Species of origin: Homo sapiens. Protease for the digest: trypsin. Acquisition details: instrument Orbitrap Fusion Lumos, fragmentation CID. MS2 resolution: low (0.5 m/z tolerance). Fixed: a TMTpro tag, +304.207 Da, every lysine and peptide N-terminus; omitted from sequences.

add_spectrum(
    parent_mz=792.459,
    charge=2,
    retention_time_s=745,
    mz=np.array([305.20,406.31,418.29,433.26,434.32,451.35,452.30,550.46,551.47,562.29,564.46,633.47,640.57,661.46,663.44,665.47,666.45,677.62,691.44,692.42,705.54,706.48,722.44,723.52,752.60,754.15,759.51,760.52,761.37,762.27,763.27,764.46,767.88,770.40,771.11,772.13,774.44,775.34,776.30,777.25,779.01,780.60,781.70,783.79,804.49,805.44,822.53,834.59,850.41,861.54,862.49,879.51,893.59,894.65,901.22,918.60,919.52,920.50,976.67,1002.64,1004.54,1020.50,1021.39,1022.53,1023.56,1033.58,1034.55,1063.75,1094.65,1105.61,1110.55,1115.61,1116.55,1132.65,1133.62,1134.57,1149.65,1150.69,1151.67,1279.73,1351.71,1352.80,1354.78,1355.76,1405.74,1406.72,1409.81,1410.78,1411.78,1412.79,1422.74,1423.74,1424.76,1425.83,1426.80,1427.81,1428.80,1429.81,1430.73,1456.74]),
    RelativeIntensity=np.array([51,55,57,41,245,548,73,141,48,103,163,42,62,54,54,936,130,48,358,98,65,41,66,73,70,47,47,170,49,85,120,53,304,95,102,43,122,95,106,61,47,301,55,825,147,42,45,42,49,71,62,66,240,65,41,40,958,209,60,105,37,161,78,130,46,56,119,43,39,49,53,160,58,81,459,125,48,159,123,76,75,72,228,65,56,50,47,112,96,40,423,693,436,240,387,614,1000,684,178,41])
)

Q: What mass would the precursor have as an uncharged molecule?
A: 1582.903 Da, where the mass equals 2 times (m/z − 1.00728).

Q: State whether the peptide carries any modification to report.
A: No, none.

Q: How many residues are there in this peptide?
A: Residue count: 8.

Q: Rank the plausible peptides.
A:
#1 EQELDTLK | 0.99

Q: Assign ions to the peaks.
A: 451.35 (y_1); 564.46 (y_2); 665.47 (y_3); 780.60 (y_4); 893.59 (y_5); 1022.53 (y_6); 1150.69 (y_7); 434.32 (b_1); 562.29 (b_2); 691.44 (b_3); 804.49 (b_4); 919.52 (b_5); 1020.50 (b_6); 1133.62 (b_7); 433.26 (y_1-H2O); 1004.54 (y_6-H2O); 1132.65 (y_7-H2O); 1115.61 (b_7-H2O); 406.31 (a_1); 663.44 (a_3); 1105.61 (a_7); 783.79 (precursor-H2O 2+); 452.30 (y_1 isotope); 666.45 (y_3 isotope); 692.42 (b_3 isotope); 781.70 (y_4 isotope); 805.44 (b_4 isotope); 894.65 (y_5 isotope); 920.50 (b_5 isotope); 1021.39 (b_6 isotope); 1023.56 (y_6 isotope); 1134.57 (b_7 isotope); 1151.67 (y_7 isotope)

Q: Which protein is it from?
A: DNA topoisomerase 2-alpha (TOP2A, P11388), residues 1152 to 1159.